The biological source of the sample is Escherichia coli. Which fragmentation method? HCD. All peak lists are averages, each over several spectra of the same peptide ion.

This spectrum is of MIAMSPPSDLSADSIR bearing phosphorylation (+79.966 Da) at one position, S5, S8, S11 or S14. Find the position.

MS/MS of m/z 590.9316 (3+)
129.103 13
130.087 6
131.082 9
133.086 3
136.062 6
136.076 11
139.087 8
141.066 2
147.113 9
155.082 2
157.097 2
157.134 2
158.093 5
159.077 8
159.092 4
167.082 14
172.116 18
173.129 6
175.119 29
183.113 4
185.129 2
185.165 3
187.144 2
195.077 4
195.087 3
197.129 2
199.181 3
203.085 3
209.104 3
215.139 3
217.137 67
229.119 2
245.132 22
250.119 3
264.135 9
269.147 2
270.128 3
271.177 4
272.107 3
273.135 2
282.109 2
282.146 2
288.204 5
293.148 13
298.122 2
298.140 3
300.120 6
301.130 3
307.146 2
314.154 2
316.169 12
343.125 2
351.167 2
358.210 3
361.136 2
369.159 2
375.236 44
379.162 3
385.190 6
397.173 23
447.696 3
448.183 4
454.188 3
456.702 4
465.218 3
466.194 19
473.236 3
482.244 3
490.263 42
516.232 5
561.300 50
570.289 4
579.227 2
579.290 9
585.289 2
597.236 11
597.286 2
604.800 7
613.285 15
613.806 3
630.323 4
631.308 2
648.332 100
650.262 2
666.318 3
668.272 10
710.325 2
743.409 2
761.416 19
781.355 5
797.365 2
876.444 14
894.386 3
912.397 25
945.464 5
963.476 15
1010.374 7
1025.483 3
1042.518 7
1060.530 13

Supporting ion data: y11(2+) at 579.290, y9 at 963.476 and y10 at 1060.530. Fit: S5, not S8. Looking at y6 at 648.332, y7 at 761.416 and y9 at 963.476, the match is with S5, not with S11. Supporting ion data: y3 at 375.236, y5 at 561.300 and y6 at 648.332. Fit: S5, not S14. The site is S5: MIAMS[+79.9663]PPSDLSADSIR.

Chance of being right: 0.99
Matched peaks:
- internal-SA-CO, 131.08
- internal-SA-H2O, 141.07
- internal-IA-CO, 157.13
- y1-NH3, 158.09
- internal-SA, 159.08
- y1, 175.12
- internal-IA, 185.13
- internal-AM, 203.09
- a2, 217.14
- internal-DL, 229.12
- b2, 245.13
- internal-PPS-H2O, 264.14
- y2-NH3, 271.18
- internal-PSD-H2O, 282.11
- internal-PPS, 282.15
- y2, 288.20
- internal-PSD, 300.12
- b3, 316.17
- y3-NH3, 358.21
- internal-SADS, 361.14
- y3, 375.24
- internal-PPSD, 397.17
- y4-NH3, 473.24
- y9(2+), 482.24
- y4, 490.26
- b5-H3PO4, 516.23
- y5, 561.30
- y11-H2O(2+), 570.29
- y11(2+), 579.29
- internal-PPSDLS, 597.29
- b6-H3PO4, 613.29
- y12-H3PO4(2+), 613.81
- y6-H2O, 630.32
- y6-NH3, 631.31
- y6, 648.33
- y7-H2O, 743.41
- y7, 761.42
- b8-H3PO4, 797.37
- y8, 876.44
- b9-H3PO4, 912.40
- y9-H2O, 945.46
- y9, 963.48
- b9, 1010.37
- b10-H3PO4, 1025.48
- y10-H2O, 1042.52
- y10, 1060.53